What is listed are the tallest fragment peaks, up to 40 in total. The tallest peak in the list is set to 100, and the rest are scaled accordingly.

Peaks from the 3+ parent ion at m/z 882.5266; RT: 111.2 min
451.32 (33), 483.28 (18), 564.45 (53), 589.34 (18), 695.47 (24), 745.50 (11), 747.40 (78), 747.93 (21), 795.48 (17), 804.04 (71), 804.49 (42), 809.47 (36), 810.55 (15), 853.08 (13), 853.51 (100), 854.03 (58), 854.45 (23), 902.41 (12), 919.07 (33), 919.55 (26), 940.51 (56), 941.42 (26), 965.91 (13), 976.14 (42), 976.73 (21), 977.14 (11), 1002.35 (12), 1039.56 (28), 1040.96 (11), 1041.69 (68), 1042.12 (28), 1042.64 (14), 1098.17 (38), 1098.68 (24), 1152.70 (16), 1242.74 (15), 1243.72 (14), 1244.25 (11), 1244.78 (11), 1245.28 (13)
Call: [+304.2071]-K[+304.2071]LDVLSNDLVMNMLK[+304.2071]
ID confidence: 0.99
Chemical formula: C99[13C]21H208N22[15N]6O32S2 | Precursor error: +3.9 ppm | Backbone bonds with an ion: 9 of 14
Peaks accounted for: y1 (451.32); y2 (564.45); y3 (695.47); y4 (809.47); y5 (940.51); y6 (1039.56); y7 (1152.70); b3++ (483.28); b5++ (589.34); b8++ (747.40); b9++ (804.04); b10++ (853.51); b11++ (919.07); b12++ (976.14); b13++ (1041.69); b14++ (1098.17); b9-NH3++ or b9-H2O++ (795.48); y4 iso1 (810.55); y5 iso1 (941.42)

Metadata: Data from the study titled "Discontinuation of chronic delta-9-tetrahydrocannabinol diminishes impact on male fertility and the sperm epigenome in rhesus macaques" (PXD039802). The analysed material came from Macaca mulatta. Recorded for this sample: run type: fraction series; material: seminal fluid; mixed conditions: pre-THC, moderate THC, heavy THC and post-discontinuation samples plus pooled reference. Digestion protease: trypsin. MS instrument: Orbitrap Fusion. Expect fragment mass errors of up to 0.5 m/z.